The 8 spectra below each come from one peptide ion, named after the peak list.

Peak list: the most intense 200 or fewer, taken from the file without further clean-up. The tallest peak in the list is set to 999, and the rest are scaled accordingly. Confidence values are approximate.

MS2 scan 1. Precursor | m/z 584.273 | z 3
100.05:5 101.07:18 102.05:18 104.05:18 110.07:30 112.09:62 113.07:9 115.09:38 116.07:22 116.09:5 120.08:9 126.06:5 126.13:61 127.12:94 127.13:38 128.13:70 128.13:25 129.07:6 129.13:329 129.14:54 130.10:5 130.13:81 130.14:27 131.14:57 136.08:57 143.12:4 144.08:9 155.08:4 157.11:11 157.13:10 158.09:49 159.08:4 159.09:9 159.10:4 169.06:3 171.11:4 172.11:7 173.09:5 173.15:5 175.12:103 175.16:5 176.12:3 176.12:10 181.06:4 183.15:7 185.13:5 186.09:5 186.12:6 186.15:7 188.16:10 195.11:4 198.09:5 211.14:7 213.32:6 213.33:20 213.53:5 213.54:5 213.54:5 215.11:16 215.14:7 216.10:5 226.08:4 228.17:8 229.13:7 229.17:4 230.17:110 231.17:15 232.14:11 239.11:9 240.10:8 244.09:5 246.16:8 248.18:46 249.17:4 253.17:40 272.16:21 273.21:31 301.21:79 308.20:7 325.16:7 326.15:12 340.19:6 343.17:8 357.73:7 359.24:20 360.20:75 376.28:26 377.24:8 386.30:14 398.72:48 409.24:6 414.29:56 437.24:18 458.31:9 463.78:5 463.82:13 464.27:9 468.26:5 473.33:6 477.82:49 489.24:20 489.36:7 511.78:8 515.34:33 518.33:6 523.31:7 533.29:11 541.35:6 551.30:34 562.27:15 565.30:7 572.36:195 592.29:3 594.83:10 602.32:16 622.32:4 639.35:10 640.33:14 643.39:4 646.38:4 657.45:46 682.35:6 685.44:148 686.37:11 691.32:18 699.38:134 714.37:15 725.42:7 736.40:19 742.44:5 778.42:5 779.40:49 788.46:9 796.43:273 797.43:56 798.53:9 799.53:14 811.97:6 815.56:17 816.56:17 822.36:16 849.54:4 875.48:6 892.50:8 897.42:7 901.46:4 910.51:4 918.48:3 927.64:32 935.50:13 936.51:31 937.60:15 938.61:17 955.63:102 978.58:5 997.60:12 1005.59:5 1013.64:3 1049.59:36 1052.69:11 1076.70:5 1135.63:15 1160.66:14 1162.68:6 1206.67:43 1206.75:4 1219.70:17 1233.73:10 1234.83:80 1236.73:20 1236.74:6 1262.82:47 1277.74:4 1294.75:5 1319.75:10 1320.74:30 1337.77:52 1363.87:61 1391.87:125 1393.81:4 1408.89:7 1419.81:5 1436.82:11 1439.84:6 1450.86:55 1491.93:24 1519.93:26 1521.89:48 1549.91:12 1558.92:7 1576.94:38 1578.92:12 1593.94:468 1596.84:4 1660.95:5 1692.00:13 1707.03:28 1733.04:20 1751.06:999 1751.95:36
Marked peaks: reporter at 129.13; tag ion at 230.17; y1 at 175.12; reporter at 127.12; reporter at 130.13; reporter at 128.13; R-NH3 immonium at 112.09; reporter at 126.13; reporter at 131.14; Y immonium at 136.08; reporter at 129.14; y1-NH3 at 158.09; reporter at 127.13; b3 at 551.30; reporter at 130.14; reporter at 128.13; Q immonium at 101.07; E immonium at 102.05; y5 at 691.32; M immonium at 104.05; y6 at 822.36; y4 at 562.27; b4 at 714.37; tag ion iso1 at 231.17; y1-H2O at 157.11; b3-H2O at 533.29; a4 at 686.37; y1 iso1 at 176.12; F immonium at 120.08; W immonium at 159.09; b2 at 464.27; b1 at 377.24; a3 at 523.31; y1-NH3 iso1 at 159.10
Proposed peptides:
  (+229.16)-FSSYSQMENWSR - 90%
Chemical formula: C74[13C]4H112N19[15N]O24S | Taxon: Homo sapiens

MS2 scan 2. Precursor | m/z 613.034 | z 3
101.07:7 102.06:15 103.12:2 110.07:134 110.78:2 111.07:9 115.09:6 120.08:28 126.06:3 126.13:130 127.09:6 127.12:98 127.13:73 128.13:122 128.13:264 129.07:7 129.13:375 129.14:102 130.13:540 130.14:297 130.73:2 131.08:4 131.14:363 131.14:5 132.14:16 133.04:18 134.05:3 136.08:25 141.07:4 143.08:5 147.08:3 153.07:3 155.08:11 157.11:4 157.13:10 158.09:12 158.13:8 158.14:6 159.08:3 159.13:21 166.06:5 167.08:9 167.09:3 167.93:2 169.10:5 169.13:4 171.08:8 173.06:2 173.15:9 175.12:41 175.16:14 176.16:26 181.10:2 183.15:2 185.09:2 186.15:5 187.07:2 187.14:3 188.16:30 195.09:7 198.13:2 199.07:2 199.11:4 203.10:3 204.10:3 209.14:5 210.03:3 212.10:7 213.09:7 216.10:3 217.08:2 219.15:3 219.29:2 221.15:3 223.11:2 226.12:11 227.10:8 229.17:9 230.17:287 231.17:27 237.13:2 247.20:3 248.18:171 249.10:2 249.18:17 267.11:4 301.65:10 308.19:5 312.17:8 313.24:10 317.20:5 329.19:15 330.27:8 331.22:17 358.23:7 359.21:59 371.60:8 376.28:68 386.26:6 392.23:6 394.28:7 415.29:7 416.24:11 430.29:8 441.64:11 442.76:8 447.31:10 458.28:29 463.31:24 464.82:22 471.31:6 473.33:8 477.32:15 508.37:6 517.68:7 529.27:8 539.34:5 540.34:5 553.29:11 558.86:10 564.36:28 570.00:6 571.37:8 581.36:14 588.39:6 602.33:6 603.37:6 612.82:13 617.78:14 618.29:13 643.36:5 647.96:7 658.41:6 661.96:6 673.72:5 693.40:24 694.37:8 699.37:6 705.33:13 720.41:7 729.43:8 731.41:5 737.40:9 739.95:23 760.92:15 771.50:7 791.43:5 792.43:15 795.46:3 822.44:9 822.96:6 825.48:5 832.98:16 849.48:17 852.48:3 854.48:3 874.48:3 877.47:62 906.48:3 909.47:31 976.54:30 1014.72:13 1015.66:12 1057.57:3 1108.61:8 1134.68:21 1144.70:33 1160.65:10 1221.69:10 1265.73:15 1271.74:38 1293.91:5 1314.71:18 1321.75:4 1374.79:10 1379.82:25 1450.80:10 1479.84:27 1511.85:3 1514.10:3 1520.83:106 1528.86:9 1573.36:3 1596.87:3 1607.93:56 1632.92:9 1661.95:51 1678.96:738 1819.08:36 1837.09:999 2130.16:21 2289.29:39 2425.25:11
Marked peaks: prec at 1837.09; reporter at 130.13; reporter at 129.13; reporter at 131.14; reporter at 130.14; tag ion at 230.17; reporter at 128.13; reporter at 126.13; reporter at 128.13; reporter at 129.14; reporter at 127.12; reporter at 127.13; y1 at 376.28; b1 at 359.21; b6 at 1144.70; y6 at 909.47; b2 at 458.28; y3 at 564.36; tag ion iso1 at 231.17; y8 at 1379.82; y2 at 463.31; y4 at 693.40; y9++ at 739.95; b4++ at 464.82; a1 at 331.22; reporter iso1 at 132.14; E immonium at 102.06; b5 at 1015.66; b8 at 1374.79; y5 at 822.44; a2 at 430.29; b3 at 571.37; reporter at 131.14; b9++ at 731.41
Proposed peptides:
  (+229.16)-EVLK(+229.16)SEETSK(+229.16) - 90%
Chemical formula: C72[13C]12H144N15[15N]3O26 | Taxon: Homo sapiens

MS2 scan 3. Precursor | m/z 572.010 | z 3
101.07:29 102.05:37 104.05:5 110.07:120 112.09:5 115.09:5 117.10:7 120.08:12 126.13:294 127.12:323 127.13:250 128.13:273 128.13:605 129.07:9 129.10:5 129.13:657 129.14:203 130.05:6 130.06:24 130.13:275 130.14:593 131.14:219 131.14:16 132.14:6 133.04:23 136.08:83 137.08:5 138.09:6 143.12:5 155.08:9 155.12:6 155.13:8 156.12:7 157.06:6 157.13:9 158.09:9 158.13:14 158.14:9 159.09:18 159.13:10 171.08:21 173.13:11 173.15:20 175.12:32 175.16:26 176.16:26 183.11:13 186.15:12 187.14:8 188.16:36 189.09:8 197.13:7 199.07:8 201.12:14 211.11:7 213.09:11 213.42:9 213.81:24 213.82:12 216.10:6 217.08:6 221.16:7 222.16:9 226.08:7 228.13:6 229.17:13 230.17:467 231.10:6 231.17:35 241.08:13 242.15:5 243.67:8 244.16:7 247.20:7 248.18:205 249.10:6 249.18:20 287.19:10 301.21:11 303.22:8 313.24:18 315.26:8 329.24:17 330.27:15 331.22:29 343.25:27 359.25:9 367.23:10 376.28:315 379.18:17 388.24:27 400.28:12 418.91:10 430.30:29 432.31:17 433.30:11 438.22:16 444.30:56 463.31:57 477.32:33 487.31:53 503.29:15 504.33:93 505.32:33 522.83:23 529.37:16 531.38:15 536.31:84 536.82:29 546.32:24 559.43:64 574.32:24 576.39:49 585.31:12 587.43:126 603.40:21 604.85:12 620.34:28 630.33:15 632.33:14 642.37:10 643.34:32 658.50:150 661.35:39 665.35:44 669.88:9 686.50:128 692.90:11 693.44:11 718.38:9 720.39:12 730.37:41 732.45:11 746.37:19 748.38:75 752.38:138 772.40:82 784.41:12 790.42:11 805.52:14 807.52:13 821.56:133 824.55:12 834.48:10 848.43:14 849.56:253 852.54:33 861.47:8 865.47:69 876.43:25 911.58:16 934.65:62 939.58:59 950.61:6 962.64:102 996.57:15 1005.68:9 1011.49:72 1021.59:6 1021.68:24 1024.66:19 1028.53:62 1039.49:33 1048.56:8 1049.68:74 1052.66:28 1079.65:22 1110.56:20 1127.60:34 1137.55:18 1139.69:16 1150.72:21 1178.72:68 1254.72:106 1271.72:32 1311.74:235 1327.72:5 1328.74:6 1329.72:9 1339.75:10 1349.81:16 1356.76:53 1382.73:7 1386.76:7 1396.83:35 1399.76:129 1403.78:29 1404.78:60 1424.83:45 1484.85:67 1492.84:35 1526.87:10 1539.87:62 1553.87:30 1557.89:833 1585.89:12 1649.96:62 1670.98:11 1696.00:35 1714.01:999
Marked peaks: prec at 1714.01; reporter at 129.13; reporter at 128.13; reporter at 130.14; tag ion at 230.17; reporter at 127.12; y1 at 376.28; reporter at 126.13; reporter at 130.13; reporter at 128.13; b3 at 849.56; reporter at 127.13; reporter at 131.14; reporter at 129.14; a2 at 658.50; y4 at 752.38; a3 at 821.56; b2 at 686.50; b1 at 587.43; b4 at 962.64; y2 at 536.31; Y immonium at 136.08; b5 at 1049.68; y6-NH3 at 1011.49; y5 at 865.47; b6 at 1178.72; a1 at 559.43; a4 at 934.65; y6 at 1028.53; y3 at 665.35; E immonium at 102.05; tag ion iso1 at 231.17; y7 at 1127.60; a5 at 1021.68; C(cam) immonium at 133.04; a6 at 1150.72; reporter at 131.14; y5-NH3 at 848.43; b7++ at 669.88; y1-NH3 at 359.25; reporter iso1 at 132.14; Y immonium iso1 at 137.08
Proposed peptides:
  (+229.16)-K(+229.16)VYLSEC(+57.02)K(+229.16) - 99%
Chemical formula: C69[13C]12H135N14[15N]3O20S | Taxon: Homo sapiens

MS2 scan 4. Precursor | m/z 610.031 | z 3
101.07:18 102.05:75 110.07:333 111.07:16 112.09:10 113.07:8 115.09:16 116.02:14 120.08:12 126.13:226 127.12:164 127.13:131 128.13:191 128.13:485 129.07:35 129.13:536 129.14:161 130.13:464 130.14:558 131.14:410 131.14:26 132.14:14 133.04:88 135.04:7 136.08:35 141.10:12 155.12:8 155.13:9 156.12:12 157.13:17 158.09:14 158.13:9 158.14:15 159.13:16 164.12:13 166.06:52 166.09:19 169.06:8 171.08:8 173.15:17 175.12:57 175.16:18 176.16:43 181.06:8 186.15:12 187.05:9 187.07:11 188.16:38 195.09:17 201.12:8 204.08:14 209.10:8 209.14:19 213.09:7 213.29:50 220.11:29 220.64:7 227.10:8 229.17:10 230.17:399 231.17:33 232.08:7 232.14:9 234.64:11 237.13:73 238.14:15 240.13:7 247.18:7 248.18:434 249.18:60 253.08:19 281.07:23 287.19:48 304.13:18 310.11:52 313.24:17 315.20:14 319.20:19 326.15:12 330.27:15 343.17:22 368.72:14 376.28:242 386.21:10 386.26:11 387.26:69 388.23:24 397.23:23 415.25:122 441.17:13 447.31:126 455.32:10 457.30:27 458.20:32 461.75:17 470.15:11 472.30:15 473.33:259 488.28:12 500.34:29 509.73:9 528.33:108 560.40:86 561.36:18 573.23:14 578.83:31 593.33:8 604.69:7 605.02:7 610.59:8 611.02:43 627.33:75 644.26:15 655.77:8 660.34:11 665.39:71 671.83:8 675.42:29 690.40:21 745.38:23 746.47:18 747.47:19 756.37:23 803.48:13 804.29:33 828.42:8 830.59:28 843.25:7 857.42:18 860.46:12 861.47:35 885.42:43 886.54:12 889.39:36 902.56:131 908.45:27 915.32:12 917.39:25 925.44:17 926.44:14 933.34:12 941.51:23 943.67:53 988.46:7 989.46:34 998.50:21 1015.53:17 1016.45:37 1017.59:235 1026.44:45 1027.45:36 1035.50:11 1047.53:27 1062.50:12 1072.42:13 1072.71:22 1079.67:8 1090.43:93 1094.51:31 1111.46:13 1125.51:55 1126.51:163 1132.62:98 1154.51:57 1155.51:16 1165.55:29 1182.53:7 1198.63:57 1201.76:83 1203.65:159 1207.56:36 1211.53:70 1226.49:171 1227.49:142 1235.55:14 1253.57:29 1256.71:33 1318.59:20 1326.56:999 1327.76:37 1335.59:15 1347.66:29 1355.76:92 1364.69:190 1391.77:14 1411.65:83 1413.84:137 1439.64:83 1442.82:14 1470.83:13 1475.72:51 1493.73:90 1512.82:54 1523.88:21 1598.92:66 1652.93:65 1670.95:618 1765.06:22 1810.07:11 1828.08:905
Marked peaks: prec at 1828.08; reporter at 130.14; reporter at 129.13; reporter at 128.13; reporter at 130.13; reporter at 131.14; tag ion at 230.17; y2 at 473.33; y1 at 376.28; reporter at 126.13; reporter at 128.13; reporter at 127.12; reporter at 129.14; y8 at 1413.84; reporter at 127.13; b2 at 415.25; b8 at 1355.76; y6 at 1201.76; b4 at 627.33; E immonium at 102.05; a2 at 387.26; y4 at 943.67; b1 at 287.19; b6 at 885.42; a8 at 1327.76; tag ion iso1 at 231.17; y3 at 830.59; reporter at 131.14; b5 at 756.37; y5 at 1072.71; b7 at 998.50; y9-H2O at 1523.88; a6 at 857.42; Q immonium at 101.07; reporter iso1 at 132.14; y2-H2O at 455.32
Proposed peptides:
  (+229.16)-GQPDEELK(+229.16)PK(+229.16) - 90%
Chemical formula: C73[13C]12H141N16[15N]3O24 | Taxon: Homo sapiens

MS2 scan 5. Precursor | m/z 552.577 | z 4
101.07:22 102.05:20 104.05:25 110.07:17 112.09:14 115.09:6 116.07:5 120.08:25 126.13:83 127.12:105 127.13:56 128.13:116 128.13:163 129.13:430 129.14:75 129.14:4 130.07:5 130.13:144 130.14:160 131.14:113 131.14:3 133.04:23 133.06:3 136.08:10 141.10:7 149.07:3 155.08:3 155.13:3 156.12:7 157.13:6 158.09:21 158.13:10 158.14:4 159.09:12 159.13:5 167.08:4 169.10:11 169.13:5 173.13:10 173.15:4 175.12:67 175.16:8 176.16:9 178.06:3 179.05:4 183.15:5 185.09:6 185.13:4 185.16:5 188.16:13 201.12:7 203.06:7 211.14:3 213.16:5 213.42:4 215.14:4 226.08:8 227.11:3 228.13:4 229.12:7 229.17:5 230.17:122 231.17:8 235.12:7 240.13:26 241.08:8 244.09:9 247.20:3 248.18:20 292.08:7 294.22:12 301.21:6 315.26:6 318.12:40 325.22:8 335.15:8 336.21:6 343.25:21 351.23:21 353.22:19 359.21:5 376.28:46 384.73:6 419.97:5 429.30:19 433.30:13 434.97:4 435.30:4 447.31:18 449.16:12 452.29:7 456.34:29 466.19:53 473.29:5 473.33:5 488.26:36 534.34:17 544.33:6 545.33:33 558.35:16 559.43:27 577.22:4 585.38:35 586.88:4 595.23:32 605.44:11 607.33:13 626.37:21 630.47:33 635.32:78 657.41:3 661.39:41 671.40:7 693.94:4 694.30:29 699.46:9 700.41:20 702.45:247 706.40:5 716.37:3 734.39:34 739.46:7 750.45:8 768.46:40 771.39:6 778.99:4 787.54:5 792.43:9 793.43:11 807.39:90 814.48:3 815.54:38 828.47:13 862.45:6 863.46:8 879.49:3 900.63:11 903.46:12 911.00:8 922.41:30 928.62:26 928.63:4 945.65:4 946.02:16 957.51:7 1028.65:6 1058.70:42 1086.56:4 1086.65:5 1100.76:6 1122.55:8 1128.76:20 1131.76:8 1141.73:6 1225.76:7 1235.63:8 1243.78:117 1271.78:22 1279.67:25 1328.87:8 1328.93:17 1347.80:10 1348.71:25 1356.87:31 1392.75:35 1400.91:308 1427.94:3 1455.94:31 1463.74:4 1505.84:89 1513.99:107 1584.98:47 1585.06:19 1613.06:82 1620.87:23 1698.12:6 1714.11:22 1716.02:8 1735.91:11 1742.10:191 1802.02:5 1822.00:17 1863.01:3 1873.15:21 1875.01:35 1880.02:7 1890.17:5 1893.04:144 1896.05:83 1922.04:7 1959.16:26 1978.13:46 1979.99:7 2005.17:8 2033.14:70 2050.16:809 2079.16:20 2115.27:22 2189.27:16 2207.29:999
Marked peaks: prec at 2207.29; reporter at 129.13; b6 at 1400.91; b2 at 702.45; b9 at 1742.10; reporter at 128.13; reporter at 130.14; reporter at 130.13; tag ion at 230.17; reporter at 128.13; reporter at 131.14; b7 at 1513.99; reporter at 127.12; y6 at 807.39; y10 at 1505.84; reporter at 126.13; b8 at 1613.06; reporter at 129.14; y1 at 175.12; reporter at 127.13; y3 at 466.19; y2-NH3 at 318.12; b3 at 815.54; y9 at 1392.75; y4 at 595.23; y7 at 922.41; y5 at 694.30; a1 at 559.43; b4 at 928.62; y8 at 1279.67; M immonium at 104.05; C(cam) immonium at 133.04; y11 at 1620.87; a9 at 1714.11; b10 at 1873.15; y1-NH3 at 158.09; E immonium at 102.05; a8 at 1585.06; b5+++ at 429.30; R-NH3 immonium at 112.09; b1++ at 294.22; y3-NH3 at 449.16; a4 at 900.63; internal DILK(+229.16) at 699.46; y2 at 335.15; tag ion iso1 at 231.17; a3 at 787.54; y4-H2O at 577.22; reporter at 129.14; reporter at 131.14
Proposed peptides:
  (+229.16)-K(+229.16)DILK(+229.16)DLVEMC(+57.02)R - 99%
Chemical formula: C88[13C]12H174N21[15N]3O26S2 | Taxon: Homo sapiens

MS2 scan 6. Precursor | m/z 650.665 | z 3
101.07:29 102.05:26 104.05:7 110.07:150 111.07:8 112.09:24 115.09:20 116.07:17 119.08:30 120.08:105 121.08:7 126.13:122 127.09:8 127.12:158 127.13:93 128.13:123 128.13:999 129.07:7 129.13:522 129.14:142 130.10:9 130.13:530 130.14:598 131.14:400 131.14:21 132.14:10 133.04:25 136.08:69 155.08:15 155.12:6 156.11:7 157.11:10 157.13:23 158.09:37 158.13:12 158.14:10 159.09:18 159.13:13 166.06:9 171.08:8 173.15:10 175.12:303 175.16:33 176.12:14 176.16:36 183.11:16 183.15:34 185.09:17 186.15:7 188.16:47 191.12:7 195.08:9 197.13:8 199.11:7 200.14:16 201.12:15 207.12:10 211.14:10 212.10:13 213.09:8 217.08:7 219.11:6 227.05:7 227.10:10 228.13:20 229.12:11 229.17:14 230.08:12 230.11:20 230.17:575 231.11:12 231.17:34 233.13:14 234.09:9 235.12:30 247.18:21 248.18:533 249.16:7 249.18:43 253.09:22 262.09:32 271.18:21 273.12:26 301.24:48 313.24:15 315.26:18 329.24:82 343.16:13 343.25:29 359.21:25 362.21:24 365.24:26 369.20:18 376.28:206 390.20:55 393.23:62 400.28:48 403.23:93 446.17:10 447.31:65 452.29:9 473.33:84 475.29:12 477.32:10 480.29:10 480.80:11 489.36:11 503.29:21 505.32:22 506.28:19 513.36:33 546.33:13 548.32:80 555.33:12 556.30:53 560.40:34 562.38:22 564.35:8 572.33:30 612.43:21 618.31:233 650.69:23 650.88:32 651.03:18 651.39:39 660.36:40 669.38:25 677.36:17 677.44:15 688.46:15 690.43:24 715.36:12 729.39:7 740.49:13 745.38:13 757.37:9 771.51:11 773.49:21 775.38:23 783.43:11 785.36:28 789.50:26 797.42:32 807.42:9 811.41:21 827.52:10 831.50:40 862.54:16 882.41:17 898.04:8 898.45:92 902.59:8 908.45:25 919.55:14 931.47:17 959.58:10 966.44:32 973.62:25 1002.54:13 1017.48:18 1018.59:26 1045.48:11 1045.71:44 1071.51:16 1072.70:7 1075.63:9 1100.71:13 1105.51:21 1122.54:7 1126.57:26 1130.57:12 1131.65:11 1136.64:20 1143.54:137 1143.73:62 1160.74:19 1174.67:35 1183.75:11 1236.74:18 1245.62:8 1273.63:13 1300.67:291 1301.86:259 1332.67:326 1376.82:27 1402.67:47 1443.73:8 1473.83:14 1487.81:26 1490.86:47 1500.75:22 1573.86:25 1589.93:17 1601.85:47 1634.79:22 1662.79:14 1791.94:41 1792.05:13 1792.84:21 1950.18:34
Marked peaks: reporter at 128.13; reporter at 130.14; tag ion at 230.17; reporter at 130.13; reporter at 129.13; reporter at 131.14; y10 at 1332.67; y1 at 175.12; b3 at 618.31; reporter at 127.12; reporter at 129.14; reporter at 128.13; reporter at 126.13; reporter at 127.13; y4 at 548.32; Y immonium at 136.08; b1 at 390.20; b9 at 1402.67; y1-NH3 at 158.09; tag ion iso1 at 231.17; y7 at 966.44; internal PIRC(+57.02)EE at 785.36; E immonium at 102.05; b7-H2O at 1126.57; C(cam) immonium at 133.04; R-NH3 immonium at 112.09; a1 at 362.21; a11 at 1634.79; b2 at 503.29; y2-NH3 at 271.18; y8-NH3 at 1105.51; reporter at 131.14; y5 at 677.36; y1 iso1 at 176.12; b11 at 1662.79; b8 at 1273.63; b4 at 715.36; a2 at 475.29; reporter iso1 at 132.14; y1-H2O at 157.11; y8 at 1122.54
Proposed peptides:
  (+229.16)-C(+57.02)IDPIRC(+57.02)EEPYLR - 99%
Chemical formula: C81[13C]4H137N22[15N]O25S2 | Taxon: Homo sapiens

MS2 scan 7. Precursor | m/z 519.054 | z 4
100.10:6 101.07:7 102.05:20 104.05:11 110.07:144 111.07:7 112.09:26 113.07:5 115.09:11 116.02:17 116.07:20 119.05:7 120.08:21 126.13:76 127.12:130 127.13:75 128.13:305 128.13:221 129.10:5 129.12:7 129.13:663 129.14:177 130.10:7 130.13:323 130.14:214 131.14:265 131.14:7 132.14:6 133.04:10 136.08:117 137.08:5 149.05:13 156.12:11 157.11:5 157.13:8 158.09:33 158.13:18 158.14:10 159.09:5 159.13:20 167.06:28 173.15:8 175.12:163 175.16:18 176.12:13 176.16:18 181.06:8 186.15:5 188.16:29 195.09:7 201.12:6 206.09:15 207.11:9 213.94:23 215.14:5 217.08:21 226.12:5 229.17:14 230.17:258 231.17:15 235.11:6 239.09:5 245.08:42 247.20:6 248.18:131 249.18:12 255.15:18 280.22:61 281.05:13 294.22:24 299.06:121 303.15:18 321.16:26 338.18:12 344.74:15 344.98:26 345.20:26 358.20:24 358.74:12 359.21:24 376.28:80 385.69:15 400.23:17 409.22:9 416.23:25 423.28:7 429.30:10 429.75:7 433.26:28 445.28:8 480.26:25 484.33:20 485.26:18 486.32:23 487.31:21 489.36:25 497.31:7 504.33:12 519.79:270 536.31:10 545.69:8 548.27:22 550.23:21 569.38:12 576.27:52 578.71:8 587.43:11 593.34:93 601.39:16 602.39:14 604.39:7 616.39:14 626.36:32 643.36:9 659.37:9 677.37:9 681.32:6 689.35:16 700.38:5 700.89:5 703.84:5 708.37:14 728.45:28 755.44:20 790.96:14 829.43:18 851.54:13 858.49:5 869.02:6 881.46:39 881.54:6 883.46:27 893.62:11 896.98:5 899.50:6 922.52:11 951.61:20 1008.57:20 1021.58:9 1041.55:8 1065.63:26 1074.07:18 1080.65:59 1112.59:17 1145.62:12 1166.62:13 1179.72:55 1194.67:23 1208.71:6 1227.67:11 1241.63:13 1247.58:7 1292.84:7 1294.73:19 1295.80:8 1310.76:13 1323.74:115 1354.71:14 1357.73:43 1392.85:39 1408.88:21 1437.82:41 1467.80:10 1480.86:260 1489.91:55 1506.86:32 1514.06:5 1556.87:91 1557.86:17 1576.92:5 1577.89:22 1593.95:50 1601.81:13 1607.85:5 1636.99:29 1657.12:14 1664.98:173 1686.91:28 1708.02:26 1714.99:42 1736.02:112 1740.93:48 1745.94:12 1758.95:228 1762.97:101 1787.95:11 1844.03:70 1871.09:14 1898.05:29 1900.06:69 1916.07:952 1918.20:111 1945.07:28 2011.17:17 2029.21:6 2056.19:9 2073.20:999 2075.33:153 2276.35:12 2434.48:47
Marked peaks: prec at 2073.20; reporter at 129.13; reporter at 130.13; reporter at 128.13; reporter at 131.14; b6 at 1480.86; tag ion at 230.17; reporter at 128.13; reporter at 130.14; reporter at 129.14; b8 at 1664.98; y1 at 175.12; reporter at 127.12; Y immonium at 136.08; b9 at 1736.02; y5 at 593.34; reporter at 126.13; reporter at 127.13; b7 at 1593.95; y9 at 1357.73; y10 at 1714.99; y1-NH3 at 158.09; a8 at 1636.99; y2-NH3 at 321.16; y7 at 1065.63; R-NH3 immonium at 112.09; a9 at 1708.02; y4 at 480.26; b1 at 359.21; y8 at 1194.67; E immonium at 102.05; b4 at 1008.57; tag ion iso1 at 231.17; y6 at 708.37; a3 at 851.54; y1 iso1 at 176.12; y2 at 338.18; b2++ at 358.74; y3 at 409.22; reporter at 131.14; reporter iso1 at 132.14; b7-NH3 at 1576.92; y1-H2O at 157.11; Y immonium iso1 at 137.08
Proposed peptides:
  (+229.16)-EK(+229.16)YEK(+229.16)DIAAYR - 99%
Chemical formula: C86[13C]12H156N19[15N]3O26

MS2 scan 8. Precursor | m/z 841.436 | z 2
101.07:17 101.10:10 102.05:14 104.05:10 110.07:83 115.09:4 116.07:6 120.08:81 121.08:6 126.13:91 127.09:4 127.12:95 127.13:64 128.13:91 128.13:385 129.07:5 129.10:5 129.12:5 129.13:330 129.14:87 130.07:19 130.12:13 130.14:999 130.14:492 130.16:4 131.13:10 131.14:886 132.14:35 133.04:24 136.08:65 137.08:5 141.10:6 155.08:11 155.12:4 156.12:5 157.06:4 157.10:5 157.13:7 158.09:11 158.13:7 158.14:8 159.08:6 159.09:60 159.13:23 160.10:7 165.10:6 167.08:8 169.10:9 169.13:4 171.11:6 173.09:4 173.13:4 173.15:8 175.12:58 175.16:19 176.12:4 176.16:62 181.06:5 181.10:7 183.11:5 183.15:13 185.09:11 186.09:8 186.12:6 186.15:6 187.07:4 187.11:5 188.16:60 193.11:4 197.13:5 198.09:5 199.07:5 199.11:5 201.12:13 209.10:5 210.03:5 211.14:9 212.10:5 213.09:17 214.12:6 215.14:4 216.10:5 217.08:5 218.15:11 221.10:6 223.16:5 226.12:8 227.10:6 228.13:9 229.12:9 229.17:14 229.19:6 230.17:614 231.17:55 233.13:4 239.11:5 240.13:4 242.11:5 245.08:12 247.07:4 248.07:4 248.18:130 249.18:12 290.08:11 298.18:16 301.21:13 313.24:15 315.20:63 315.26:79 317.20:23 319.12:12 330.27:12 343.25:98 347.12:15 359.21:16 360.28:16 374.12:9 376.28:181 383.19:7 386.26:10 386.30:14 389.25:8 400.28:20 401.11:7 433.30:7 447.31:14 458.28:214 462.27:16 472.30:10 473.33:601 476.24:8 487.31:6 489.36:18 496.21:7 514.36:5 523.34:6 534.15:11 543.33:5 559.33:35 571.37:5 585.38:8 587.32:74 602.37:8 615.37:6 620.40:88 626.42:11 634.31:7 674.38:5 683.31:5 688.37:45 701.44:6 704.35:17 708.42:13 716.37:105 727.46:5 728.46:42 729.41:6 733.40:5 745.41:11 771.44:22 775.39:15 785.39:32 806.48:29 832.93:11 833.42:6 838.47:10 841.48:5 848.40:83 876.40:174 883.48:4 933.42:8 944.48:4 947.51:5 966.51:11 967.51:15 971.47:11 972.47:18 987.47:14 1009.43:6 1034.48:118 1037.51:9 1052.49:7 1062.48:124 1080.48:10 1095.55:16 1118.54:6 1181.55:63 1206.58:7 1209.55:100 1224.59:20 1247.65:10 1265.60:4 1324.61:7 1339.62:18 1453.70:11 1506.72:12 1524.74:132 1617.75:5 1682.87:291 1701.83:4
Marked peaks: reporter at 130.14; reporter at 131.14; tag ion at 230.17; reporter at 130.14; reporter at 128.13; reporter at 129.13; b2 at 458.28; y1 at 376.28; b8 at 1034.48; b1 at 343.25; reporter at 127.12; reporter at 128.13; reporter at 126.13; reporter at 129.14; a1 at 315.26; b3 at 587.32; reporter at 127.13; tag ion iso1 at 231.17; a3 at 559.33; reporter iso1 at 132.14; y10 at 1224.59; y11 at 1339.62; y9 at 1095.55; E immonium at 102.05; y10-H2O at 1206.58
Proposed peptides:
  (+229.16)-IDESDGTSANSK(+229.16) - 90%
Chemical formula: C63[13C]8H118N16[15N]2O28 | Taxon: Homo sapiens

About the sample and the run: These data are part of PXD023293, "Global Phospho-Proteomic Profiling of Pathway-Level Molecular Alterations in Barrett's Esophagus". The sample comes from Homo sapiens. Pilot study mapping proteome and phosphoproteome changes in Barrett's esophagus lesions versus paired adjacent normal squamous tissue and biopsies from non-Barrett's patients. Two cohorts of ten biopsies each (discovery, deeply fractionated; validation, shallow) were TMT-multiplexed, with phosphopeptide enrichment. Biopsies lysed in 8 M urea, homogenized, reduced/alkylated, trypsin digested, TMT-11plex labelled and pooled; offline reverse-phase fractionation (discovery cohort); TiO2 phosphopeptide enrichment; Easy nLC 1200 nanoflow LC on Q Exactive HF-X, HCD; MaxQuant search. Digestion of the proteins employed trypsin. Spectra from Q Exactive HF-X. These are deconvoluted peaks, so an ion of higher charge, the precursor included, can appear at its 1+ m/z.